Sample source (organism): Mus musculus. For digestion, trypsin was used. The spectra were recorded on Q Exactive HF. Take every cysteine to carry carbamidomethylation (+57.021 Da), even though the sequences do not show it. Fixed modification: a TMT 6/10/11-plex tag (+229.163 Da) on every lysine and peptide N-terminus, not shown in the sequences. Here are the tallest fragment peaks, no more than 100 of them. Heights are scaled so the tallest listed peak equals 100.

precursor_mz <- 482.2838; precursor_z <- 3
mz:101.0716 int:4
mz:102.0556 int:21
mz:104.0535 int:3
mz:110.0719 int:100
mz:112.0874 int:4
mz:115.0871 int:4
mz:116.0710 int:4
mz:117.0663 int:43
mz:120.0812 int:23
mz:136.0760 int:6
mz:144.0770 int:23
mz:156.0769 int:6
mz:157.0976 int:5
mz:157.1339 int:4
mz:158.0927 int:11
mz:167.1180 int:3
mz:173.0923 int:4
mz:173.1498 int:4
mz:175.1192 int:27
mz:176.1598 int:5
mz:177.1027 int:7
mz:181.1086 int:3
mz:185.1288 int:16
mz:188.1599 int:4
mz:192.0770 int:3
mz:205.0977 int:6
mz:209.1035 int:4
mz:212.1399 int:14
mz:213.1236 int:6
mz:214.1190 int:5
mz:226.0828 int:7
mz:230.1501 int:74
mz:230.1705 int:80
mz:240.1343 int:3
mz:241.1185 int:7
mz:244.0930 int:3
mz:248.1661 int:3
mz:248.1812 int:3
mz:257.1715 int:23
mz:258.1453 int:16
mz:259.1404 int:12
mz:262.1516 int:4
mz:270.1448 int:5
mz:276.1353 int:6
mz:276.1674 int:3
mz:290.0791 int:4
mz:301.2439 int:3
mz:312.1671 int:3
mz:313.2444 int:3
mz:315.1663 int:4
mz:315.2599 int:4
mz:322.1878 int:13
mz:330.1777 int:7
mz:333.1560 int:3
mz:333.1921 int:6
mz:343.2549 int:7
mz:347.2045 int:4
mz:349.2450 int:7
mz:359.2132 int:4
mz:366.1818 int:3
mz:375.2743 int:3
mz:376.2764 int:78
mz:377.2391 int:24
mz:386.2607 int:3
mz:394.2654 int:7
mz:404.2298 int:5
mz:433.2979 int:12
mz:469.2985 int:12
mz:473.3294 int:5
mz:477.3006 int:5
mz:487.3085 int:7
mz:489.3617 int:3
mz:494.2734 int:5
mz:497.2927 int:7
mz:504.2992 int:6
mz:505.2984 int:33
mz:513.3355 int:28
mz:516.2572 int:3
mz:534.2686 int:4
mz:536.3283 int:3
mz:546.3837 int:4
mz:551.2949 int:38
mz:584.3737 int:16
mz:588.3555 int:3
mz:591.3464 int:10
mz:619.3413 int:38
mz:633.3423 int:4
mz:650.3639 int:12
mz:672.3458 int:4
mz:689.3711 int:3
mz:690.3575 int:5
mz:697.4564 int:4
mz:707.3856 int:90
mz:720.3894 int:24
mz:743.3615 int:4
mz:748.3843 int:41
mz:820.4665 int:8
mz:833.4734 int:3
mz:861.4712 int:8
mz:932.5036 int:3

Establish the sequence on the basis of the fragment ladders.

Neutral mass 1443.830 Da (precursor m/z 482.2838, 3+).

Here is the y series, read from the C-terminus and starting from water plus a proton (19.018):
y1 376.2764: +357.2586 = K(+229.16)
y2 513.3355: +137.0591 = H
y3 584.3737: +71.0382 = A
y4 697.4564: +113.0827 = L/I
Beyond the last y ion, up to the whole peptide (MH+): 747.38 = a gap (residues unknown)

b ladder from the N-terminus, baseline proton = 1.007:
b1 377.2391: +376.2318 = F with the terminal +229.16
b2 505.2984: +128.0593 = Q
b3 619.3413: +114.0429 = N
b4 748.3843: +129.0430 = E
b5 861.4712: +113.0869 = L/I
b6 932.5036: +71.0324 = A
Gap between the last b ion and the whole peptide (MH+, less water): 494.32 = possibly H + K(+229.16)

The spectrum matches FQNELAHK, whose calculated mass is 1443.824 Da. Caveat: nothing in these steps tells L from I.

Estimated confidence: almost certain, 99%
Assignments: 376.2764: y1, 513.3355: y2, 257.1715: y2++, 584.3737: y3, 697.4564: y4, 377.2391: b1, 505.2984: b2, 619.3413: b3, 748.3843: b4, 861.4712: b5, 932.5036: b6, 349.2450: a1, 477.3006: a2, 591.3464: a3, 720.3894: a4, 833.4734: a5, 322.1878: internal-LAH, 101.0716: imm(Q), 102.0556: imm(E), 110.0719: imm(H), 120.0812: imm(F), 230.1705: whole tag